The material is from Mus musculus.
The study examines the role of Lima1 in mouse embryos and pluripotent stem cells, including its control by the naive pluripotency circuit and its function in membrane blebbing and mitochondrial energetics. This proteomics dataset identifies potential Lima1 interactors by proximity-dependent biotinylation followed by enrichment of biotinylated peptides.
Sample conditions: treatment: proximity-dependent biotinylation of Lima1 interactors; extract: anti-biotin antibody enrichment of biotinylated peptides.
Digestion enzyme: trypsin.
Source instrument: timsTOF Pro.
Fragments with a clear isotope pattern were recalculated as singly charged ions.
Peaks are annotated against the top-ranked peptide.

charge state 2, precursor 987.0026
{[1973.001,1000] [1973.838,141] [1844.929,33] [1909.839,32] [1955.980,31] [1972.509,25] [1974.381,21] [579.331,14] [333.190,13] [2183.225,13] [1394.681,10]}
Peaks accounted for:
m/z 333.19: y2
m/z 579.33: y4
m/z 1844.93: y15
m/z 1394.68: b13
m/z 1973.00: parent
Candidate sequences:
  GAPVEVTHNFQVDFVWK, probability 0.60
  another sequence or form, probability 0.40